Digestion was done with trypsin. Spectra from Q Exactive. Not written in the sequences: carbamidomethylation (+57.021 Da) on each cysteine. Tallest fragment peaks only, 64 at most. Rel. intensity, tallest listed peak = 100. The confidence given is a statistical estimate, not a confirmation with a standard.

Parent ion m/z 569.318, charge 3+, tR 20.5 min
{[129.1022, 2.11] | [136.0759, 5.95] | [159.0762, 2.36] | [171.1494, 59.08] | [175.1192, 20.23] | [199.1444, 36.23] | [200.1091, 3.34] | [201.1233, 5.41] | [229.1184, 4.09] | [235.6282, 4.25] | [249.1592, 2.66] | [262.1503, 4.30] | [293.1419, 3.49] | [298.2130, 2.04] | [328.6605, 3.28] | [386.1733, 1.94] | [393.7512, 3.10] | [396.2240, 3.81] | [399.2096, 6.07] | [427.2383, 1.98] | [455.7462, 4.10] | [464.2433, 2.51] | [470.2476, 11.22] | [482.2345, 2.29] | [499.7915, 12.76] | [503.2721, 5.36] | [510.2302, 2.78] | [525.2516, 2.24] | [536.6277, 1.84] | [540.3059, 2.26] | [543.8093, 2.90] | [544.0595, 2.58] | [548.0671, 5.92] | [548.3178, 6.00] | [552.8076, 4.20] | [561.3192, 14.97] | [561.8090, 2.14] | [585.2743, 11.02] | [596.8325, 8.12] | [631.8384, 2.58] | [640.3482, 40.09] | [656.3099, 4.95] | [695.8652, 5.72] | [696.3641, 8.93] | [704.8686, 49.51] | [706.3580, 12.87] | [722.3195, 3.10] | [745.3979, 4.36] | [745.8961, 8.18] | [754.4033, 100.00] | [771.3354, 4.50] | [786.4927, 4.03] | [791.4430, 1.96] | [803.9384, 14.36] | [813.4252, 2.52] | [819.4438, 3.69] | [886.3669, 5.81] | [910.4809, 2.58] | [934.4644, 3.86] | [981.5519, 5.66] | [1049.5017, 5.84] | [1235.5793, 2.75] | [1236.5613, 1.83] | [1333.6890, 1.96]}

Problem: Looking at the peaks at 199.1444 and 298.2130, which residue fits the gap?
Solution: The spacing comes out at 99.0686. That corresponds to valine (V), residue mass 99.0684.

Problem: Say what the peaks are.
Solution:
- y1, 175.1192
- y7, 786.4927
- y7(2+), 393.7512
- y9(2+), 499.7915
- y11(2+), 596.8325
- y12(2+), 640.3482
- y13(2+), 704.8686
- y13(3+), 470.2476
- y14(2+), 754.4033
- y14(3+), 503.2721
- y15(2+), 803.9384
- b2, 199.1444
- b3, 298.2130
- b13, 1333.6890
- y9-NH3, 981.5519
- y12-NH3(2+), 631.8384
- y13-H2O(2+), 695.8652
- y14-H2O(2+), 745.3979
- y14-NH3(2+), 745.8961
- a2, 171.1494
- internal-TG, 159.0762
- internal-VE-CO, 201.1233
- internal-VE, 229.1184
- y13-H2O(2+) isotope, 696.3641

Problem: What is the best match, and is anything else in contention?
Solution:
1. VVVESGHPDRTGVVVR [high, 99%]